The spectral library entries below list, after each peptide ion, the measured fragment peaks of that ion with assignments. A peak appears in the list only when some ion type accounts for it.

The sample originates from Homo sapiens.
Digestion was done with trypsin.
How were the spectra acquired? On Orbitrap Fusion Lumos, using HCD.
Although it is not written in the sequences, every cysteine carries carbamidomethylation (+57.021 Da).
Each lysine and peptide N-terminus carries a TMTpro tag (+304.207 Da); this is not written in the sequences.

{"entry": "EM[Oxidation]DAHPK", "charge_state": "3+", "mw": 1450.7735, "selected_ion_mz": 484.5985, "msms": [[110.0715, 53, "immonium H"], [181.1085, 5, "int AH-CO"], [209.1034, 11, "int AH"], [235.1190, 1, "int HP"], [263.0699, 1, "int M[Oxidation]D"], [274.6905, 15, "y2++"], [305.2148, 5, "cleaved tag"], [343.2199, 4, "y3++"], [378.7386, 2, "y4++"], [406.2629, 3, "a1"], [434.2578, 8, "b1"], [451.3208, 20, "y1"], [452.7120, 2, "b5++"], [463.2666, 6, "prec-CH4SO+++"], [517.2949, 2, "b2-CH4SO"], [530.3623, 1, "y2-H2O"], [548.3734, 100, "y2"], [581.2931, 2, "b2"], [632.3218, 34, "b3-CH4SO"], [685.4326, 2, "y3"], [696.3200, 28, "b3"], [703.3587, 32, "b4-CH4SO"], [739.3621, 4, "a4"], [767.3570, 22, "b4"], [840.4173, 6, "b5-CH4SO"], [876.4209, 2, "a5"], [904.4153, 3, "b5"]]}
Conf.: near certain, 99%

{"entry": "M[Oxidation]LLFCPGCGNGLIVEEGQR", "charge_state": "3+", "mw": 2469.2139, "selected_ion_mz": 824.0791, "msms": [[120.0809, 50, "immonium F"], [155.0815, 9, "int PG"], [175.1189, 20, "y1"], [186.0872, 6, "int GQ"], [229.0928, 7, "int GNG"], [285.1559, 5, "int NGL"], [303.1775, 5, "y2"], [305.2145, 6, "cleaved tag"], [308.1065, 5, "int FC"], [315.1121, 32, "int CPG"], [360.1989, 44, "y3"], [372.1333, 10, "int PGCG"], [389.1236, 7, "int GCGN"], [452.2501, 51, "b1"], [486.1766, 13, "int PGCGN"], [489.2415, 32, "y4"], [501.3357, 16, "b2-CH4SO"], [537.3406, 7, "a2"], [543.1981, 26, "int PGCGNG"], [565.3344, 91, "b2"], [600.2728, 6, "y5-H2O"], [614.4200, 36, "b3-CH4SO"], [618.2844, 46, "y5"], [650.4234, 14, "a3"], [678.4183, 97, "b3"], [717.3524, 84, "y6"], [734.8481, 9, "y14-NH3++"], [743.3600, 18, "y14++"], [743.8604, 23, "y14++ 13C"], [761.4883, 32, "b4-CH4SO"], [830.4362, 100, "y7"], [921.5189, 32, "b5-CH4SO"], [943.5198, 25, "y8"], [957.5218, 25, "a5"], [985.5168, 93, "b5"], [1000.5410, 47, "y9"], [1114.5834, 20, "y10"], [1139.5927, 7, "b7"], [1140.5953, 8, "b7 13C"], [1154.5826, 10, "y11-NH3"], [1171.6045, 57, "y11"], [1235.6150, 9, "prec++"], [1331.6359, 19, "y12"], [1371.6324, 7, "y13-NH3"], [1388.6569, 21, "y13"], [1389.6605, 22, "y13 13C"], [1468.6895, 21, "y14-NH3"], [1485.7100, 69, "y14"], [1486.7125, 88, "y14 13C"], [1645.7468, 5, "y15"], [1646.7423, 8, "y15 13C"]]}
Conf.: near certain, 99%